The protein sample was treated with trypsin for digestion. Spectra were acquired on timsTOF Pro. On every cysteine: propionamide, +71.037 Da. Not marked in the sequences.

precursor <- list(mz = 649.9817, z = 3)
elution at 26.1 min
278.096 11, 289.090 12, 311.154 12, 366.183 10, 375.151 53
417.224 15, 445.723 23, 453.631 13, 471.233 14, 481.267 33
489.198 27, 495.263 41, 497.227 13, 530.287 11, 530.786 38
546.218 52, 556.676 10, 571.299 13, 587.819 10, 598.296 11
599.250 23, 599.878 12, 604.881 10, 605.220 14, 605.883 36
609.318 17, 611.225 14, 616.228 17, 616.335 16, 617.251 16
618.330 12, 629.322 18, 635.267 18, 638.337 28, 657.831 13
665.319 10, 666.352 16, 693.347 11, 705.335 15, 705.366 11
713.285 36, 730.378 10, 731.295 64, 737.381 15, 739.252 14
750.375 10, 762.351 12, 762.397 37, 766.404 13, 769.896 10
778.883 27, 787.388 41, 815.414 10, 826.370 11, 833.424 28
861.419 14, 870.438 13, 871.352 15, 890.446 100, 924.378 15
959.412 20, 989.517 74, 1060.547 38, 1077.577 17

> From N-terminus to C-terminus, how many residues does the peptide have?
Residue count: 25.

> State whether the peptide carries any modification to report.
Yes, this peptide has citrullination on R15.

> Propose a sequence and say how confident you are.
KGPGPGGPGGAGVAR(cit)GGAGGGPSGD 0.90

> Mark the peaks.
y3 = 278.096; y4 = 375.151; b11++ = 417.224; b12++ = 445.723; y6 = 489.198; b13++ = 495.263; b14++ = 530.786; y7 = 546.218; y8-H2O = 599.250; b15++ = 609.318; y8 = 617.251; b16-NH3++ = 629.322; b17-NH3++ = 657.831; b17++ = 666.352; b18-NH3++ = 693.347; b9 = 705.366; y10-H2O = 713.285; b19++ = 730.378; y10 = 731.295; b20-NH3++ = 750.375; b10 = 762.397; b21-NH3++ = 778.883; b21++ = 787.388; b11-H2O = 815.414; b11 = 833.424; b23-H2O++ = 870.438; y11-NH3 = 871.352; b12 = 890.446; y12 = 959.412; b13 = 989.517; b14 = 1060.547

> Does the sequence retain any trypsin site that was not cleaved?
After K1; 1 in total.

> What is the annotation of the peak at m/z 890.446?
It is b12 at m/z 890.446: the first 12 residues (KGPGPGGPGGAG), charge 1+.

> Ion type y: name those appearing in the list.
y3, y4, y6, y7, y8, y10 and y12.